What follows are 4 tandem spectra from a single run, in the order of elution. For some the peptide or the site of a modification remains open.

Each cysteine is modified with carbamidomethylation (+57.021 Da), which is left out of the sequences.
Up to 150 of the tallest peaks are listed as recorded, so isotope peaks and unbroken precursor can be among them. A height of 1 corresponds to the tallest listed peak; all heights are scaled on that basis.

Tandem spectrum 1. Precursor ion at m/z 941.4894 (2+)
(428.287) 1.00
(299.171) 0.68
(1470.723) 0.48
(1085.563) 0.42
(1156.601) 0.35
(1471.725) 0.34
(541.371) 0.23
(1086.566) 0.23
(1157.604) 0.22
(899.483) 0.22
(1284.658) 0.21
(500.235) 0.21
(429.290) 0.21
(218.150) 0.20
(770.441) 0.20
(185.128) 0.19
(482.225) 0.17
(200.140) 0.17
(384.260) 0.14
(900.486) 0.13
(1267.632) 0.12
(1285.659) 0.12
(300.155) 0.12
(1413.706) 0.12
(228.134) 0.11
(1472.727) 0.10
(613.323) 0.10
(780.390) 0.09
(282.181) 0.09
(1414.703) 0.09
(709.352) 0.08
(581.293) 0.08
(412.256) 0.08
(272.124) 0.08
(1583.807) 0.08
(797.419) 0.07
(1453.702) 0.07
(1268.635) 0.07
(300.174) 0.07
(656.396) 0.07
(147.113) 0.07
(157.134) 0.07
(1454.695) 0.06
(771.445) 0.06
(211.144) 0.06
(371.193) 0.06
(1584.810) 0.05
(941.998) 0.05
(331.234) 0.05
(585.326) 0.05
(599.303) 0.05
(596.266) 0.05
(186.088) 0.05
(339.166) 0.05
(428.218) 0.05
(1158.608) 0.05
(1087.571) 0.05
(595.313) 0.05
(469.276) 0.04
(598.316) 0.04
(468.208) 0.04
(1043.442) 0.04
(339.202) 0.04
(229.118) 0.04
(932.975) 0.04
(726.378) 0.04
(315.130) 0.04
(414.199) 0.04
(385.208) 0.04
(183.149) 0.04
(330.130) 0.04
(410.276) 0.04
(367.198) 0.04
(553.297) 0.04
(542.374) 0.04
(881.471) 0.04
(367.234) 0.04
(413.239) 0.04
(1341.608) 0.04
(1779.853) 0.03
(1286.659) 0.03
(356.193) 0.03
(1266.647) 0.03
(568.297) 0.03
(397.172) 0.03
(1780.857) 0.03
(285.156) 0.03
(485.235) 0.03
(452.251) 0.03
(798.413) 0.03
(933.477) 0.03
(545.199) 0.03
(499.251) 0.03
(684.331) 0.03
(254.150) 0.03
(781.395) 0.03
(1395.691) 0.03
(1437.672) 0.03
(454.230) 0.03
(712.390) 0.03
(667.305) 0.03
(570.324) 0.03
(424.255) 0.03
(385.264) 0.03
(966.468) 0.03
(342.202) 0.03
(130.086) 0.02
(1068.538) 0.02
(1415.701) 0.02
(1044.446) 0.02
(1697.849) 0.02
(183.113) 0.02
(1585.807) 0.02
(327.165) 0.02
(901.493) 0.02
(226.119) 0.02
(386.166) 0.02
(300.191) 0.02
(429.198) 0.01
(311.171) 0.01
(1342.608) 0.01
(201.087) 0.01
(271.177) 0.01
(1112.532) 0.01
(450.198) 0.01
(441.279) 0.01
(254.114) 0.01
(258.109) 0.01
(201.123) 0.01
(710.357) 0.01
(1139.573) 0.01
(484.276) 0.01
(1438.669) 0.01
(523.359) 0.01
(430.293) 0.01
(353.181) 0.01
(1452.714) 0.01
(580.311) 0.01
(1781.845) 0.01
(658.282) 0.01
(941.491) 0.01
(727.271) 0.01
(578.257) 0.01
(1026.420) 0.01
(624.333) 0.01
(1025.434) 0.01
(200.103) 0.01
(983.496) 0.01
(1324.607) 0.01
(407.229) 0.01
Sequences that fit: {"LANLGEQAWENDLPLAK": "99%"}
Organism: Synechocystis sp.
Residues the ladder does not order: L1-A2
Ions assigned:
- y(4), 428.29
- b(3), 299.17
- y(13), 1470.72
- y(9), 1085.56
- y(10), 1156.60
- y(13) M+1, 1471.73
- y(5), 541.37
- y(9) M+1, 1086.57
- y(10) M+1, 1157.60
- y(8), 899.48
- y(11), 1284.66
- y(4) M+1, 429.29
- y(2), 218.15
- y(7), 770.44
- b(2), 185.13
- y(2)-H2O, 200.14
- a(4), 384.26
- y(8) M+1, 900.49
- y(11)-NH3, 1267.63
- y(11) M+1, 1285.66
- int LGE, 300.16
- y(12), 1413.71
- int NL, 228.13
- y(13) M+2, 1472.73
- b(8)-NH3, 780.39
- int PLA, 282.18
- y(12) M+1, 1414.70
- b(7)-NH3, 709.35
- b(6)-NH3, 581.29
- b(4), 412.26
- y(14), 1583.81
- b(8), 797.42
- y(13)-NH3, 1453.70
- y(11)-NH3 M+1, 1268.64
- b(3) M+1, 300.17
- y(6), 656.40
- y(1), 147.11
- a(2), 157.13
- y(13)-NH3 M+1, 1454.70
- y(7) M+1, 771.45
- int LP, 211.14
- y(14) M+1, 1584.81
- y(3), 331.23
- int AN, 186.09
- y(10) M+2, 1158.61
- y(9) M+2, 1087.57
- b(5), 469.28
- b(6), 598.32
- int DL, 229.12
- prec-NH3²⁺, 932.98
- b(7), 726.38
- int GEQ, 315.13
- int NLGE, 414.20
- int LP-CO, 183.15
- y(4)-H2O, 410.28
- y(5) M+1, 542.37
- y(8)-H2O, 881.47
- b(12), 1341.61
- y(11) M+2, 1286.66
- int ANLG, 356.19
- y(11)-H2O, 1266.65
- int NLG, 285.16
- b(5)-NH3, 452.25
- prec-NH3²⁺ M+1, 933.48
- int WEND, 545.20
- b(8)-NH3 M+1, 781.40
- y(12)-H2O, 1395.69
- b(13)-NH3, 1437.67
- a(6), 570.32
- a(4) M+1, 385.26
- b(9)-NH3, 966.47
- y(1)-NH3, 130.09
- y(9)-NH3, 1068.54
- y(12) M+2, 1415.70
- y(15), 1697.85
- y(14) M+2, 1585.81
- y(8) M+2, 901.49
- int GEQA, 386.17
- b(12) M+1, 1342.61
- a(3), 271.18
- b(10), 1112.53
- a(5), 441.28
- int EQ, 258.11
- y(2)-NH3, 201.12
- b(7)-NH3 M+1, 710.36
- y(10)-NH3, 1139.57
- b(13)-NH3 M+1, 1438.67
- y(4) M+2, 430.29
- y(13)-H2O, 1452.71
- b(6)-H2O, 580.31
- prec²⁺, 941.49
- int QA, 200.10
- b(9), 983.50

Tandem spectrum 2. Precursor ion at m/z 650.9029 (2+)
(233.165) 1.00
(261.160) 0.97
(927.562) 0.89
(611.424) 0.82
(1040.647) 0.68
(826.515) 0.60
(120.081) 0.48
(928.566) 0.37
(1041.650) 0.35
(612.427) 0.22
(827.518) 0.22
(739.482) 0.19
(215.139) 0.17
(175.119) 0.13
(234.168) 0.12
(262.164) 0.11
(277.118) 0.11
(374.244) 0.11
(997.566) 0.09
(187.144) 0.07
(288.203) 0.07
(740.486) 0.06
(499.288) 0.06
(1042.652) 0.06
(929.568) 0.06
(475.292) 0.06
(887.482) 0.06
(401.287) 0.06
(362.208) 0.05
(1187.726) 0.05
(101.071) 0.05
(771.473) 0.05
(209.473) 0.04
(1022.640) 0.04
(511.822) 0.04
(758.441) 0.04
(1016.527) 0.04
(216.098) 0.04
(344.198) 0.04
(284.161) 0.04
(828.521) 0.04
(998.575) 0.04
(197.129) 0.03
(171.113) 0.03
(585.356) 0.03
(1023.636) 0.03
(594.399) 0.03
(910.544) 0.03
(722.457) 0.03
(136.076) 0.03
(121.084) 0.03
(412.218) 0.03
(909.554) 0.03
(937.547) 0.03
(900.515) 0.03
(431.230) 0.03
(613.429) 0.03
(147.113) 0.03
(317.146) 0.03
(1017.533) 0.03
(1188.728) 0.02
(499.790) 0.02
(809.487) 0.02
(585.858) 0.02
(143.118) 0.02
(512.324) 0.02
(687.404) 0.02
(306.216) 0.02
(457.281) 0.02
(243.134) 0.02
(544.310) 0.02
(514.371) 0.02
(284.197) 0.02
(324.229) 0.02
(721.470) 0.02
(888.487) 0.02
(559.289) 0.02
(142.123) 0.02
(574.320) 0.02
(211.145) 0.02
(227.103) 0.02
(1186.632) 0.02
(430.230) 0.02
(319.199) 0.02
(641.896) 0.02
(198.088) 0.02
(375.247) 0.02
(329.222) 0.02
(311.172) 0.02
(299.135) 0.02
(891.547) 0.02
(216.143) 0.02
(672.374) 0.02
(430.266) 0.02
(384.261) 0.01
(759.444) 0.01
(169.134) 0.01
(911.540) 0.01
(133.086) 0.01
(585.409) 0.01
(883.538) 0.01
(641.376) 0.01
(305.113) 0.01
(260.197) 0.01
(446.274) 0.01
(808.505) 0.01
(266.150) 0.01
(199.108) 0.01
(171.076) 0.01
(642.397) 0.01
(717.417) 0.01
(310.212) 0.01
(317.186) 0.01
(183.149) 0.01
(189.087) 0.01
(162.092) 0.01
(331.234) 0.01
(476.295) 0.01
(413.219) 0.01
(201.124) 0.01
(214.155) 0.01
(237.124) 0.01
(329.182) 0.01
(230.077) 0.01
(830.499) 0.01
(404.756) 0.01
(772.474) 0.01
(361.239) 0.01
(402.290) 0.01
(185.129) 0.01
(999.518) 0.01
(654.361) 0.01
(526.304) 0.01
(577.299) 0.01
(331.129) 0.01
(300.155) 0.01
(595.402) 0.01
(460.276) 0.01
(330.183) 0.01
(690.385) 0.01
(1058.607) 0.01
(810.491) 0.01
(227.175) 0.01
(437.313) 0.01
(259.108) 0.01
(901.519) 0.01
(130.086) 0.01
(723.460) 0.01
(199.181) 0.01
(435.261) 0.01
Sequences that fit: {"FLLKETIPLAR": "75%", "another sequence or form": "25%"}
Ions assigned:
- a(2), 233.17
- b(2), 261.16
- y(8), 927.56
- y(9), 1040.65
- immonium F, 120.08
- y(8) M+1, 928.57
- y(9) M+1, 1041.65
- int TI, 215.14
- y(1), 175.12
- a(2) M+1, 234.17
- b(2) M+1, 262.16
- b(3), 374.24
- int TI-CO, 187.14
- y(9) M+2, 1042.65
- y(8) M+2, 929.57
- y(9)-H2O, 1022.64
- y(9)-H2O²⁺, 511.82
- int TI-H2O, 197.13
- y(9)-H2O M+1, 1023.64
- y(8)-NH3, 910.54
- immonium F M+1, 121.08
- y(8)-H2O, 909.55
- y(9)-H2O²⁺ M+1, 512.32
- int IPL, 324.23
- int IP, 211.15
- prec-H2O²⁺, 641.90
- b(3) M+1, 375.25
- int TI M+1, 216.14
- y(8)-NH3 M+1, 911.54
- prec-H2O²⁺ M+1, 642.40
- int IP-CO, 183.15
- int LA, 185.13
- int LL, 227.18
- int LL-CO, 199.18
Likely co-fragmented peptide: LGLEEALNEALK [z=2] - y(1) 147.11, b(2) 171.11, y(2) 260.20, b(3) 284.20, y(3) 331.23, y(4) 460.28, y(5) 574.32, y(6) 687.40, y(7) 758.44, y(8) 887.48, y(9) 1016.53, y(11) 1186.63

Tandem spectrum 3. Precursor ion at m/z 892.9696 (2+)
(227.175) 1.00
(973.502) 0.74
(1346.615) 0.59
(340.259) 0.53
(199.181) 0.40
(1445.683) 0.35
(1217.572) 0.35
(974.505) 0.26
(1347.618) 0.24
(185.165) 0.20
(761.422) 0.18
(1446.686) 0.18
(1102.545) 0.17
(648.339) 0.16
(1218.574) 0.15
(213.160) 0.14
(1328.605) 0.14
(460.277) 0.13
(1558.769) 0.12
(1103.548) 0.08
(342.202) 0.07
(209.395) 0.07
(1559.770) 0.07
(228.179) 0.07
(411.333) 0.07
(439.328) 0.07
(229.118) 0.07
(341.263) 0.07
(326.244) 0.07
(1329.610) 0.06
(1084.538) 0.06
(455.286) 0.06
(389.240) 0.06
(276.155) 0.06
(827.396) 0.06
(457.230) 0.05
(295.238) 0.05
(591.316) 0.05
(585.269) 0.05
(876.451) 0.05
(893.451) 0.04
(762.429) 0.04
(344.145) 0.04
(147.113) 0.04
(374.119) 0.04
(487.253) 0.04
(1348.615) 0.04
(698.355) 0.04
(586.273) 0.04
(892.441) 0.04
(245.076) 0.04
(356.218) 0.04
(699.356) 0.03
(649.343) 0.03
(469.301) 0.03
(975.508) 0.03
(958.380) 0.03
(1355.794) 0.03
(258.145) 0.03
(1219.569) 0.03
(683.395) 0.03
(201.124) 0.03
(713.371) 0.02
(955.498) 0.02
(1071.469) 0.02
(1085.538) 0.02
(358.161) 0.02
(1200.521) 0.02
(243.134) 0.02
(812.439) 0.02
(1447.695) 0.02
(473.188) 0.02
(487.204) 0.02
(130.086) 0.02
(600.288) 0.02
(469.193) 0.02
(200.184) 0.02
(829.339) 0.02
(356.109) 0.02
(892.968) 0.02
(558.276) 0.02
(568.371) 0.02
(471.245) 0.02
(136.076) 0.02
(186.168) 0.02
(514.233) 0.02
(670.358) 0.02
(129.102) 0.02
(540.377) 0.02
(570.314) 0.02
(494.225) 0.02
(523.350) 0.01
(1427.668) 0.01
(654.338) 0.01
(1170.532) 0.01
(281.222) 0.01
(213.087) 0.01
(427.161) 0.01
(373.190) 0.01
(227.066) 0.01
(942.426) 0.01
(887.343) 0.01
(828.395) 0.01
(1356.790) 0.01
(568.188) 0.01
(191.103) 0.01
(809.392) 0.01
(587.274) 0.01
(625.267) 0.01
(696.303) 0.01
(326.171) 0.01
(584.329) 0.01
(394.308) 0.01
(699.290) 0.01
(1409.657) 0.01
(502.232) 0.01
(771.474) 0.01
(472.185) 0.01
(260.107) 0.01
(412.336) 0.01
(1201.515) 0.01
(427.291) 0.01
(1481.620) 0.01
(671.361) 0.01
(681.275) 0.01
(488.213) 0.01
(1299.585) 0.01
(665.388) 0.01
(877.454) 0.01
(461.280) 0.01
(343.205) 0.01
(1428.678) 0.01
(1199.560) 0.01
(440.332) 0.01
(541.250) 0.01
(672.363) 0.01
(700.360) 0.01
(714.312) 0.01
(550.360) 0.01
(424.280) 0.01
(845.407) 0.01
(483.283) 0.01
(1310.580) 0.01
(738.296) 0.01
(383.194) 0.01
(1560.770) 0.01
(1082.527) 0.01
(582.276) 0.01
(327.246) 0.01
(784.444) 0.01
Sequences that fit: {"LLLVEDEPDLGMALEK": "99%"}
Organism: Synechocystis sp.
Residues the ladder does not order: none
Ions assigned:
- b(2), 227.18
- y(9), 973.50
- y(12), 1346.62
- b(3), 340.26
- a(2), 199.18
- y(13), 1445.68
- y(11), 1217.57
- y(9) M+1, 974.51
- y(12) M+1, 1347.62
- int LV-CO, 185.17
- y(7), 761.42
- y(13) M+1, 1446.69
- y(10), 1102.55
- y(6), 648.34
- y(11) M+1, 1218.57
- int LV, 213.16
- y(12)-H2O, 1328.61
- y(4), 460.28
- y(14), 1558.77
- y(10) M+1, 1103.55
- int LVE, 342.20
- y(14) M+1, 1559.77
- b(2) M+1, 228.18
- a(4), 411.33
- b(4), 439.33
- int VE, 229.12
- b(3) M+1, 341.26
- int LLV, 326.24
- y(12)-H2O M+1, 1329.61
- y(10)-H2O, 1084.54
- int LLVE, 455.29
- y(3), 389.24
- y(2), 276.16
- int LVED, 457.23
- y(5), 591.32
- int PDLGMA, 585.27
- y(8), 876.45
- y(7) M+1, 762.43
- int VED, 344.15
- y(1), 147.11
- int EDE, 374.12
- y(9)²⁺, 487.25
- y(12) M+2, 1348.62
- int ED, 245.08
- y(6) M+1, 649.34
- y(9) M+2, 975.51
- y(2)-H2O, 258.15
- y(11) M+2, 1219.57
- b(6), 683.40
- int VE-CO, 201.12
- y(9)-H2O, 955.50
- y(10)-H2O M+1, 1085.54
- int LE, 243.13
- b(7), 812.44
- y(13) M+2, 1447.70
- int VEDE, 473.19
- y(1)-NH3, 130.09
- y(11)-H2O²⁺, 600.29
- a(2) M+1, 200.18
- int EDE-H2O, 356.11
- prec²⁺, 892.97
- b(5), 568.37
- int LV-CO M+1, 186.17
- int PDLGM, 514.23
- y(1)-H2O, 129.10
- a(5), 540.38
- y(13)-H2O, 1427.67
- int PD, 213.09
- int LGMA, 373.19
- int ED-H2O, 227.07
- int PDL, 326.17
- int GMA, 260.11
- a(4) M+1, 412.34
- b(6)-H2O, 665.39
- y(8) M+1, 877.45
- y(4) M+1, 461.28
- int LVE M+1, 343.21
- y(13)-H2O M+1, 1428.68
- y(11)-H2O, 1199.56
- b(4) M+1, 440.33
- b(5)-H2O, 550.36
- int PDLG, 383.19
- y(14) M+2, 1560.77
- int LLV M+1, 327.25
- a(7), 784.44

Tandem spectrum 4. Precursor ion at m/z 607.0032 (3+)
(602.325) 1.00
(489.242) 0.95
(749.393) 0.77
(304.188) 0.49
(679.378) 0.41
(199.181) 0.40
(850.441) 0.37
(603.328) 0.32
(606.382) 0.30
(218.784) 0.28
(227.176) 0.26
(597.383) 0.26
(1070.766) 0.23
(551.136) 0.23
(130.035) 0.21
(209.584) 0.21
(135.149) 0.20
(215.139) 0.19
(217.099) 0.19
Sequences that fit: {"LLATLTDLQTFLGQER": "90%"}
Organism: Synechocystis sp.
Residues the ladder does not order: A3-Q9, G13-R16
Ions assigned:
- y(5), 602.33
- y(4), 489.24
- y(6), 749.39
- a(2), 199.18
- y(7), 850.44
- y(5) M+1, 603.33
- b(2), 227.18
- int TL, 215.14

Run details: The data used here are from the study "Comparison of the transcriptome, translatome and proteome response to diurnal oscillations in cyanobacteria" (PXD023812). The sample analysed here came from Synechocystis sp. PCC 6803 substr. GT-I. Recorded for this sample: strain: PCC 6803 substrain GT-I; material: cells; medium: BG-11; setting: turbidostat photobioreactor, artificial day-night light regime, 7% CO2. The digest was prepared with trypsin. Fragment spectra were generated by HCD and measured on Q Exactive HF.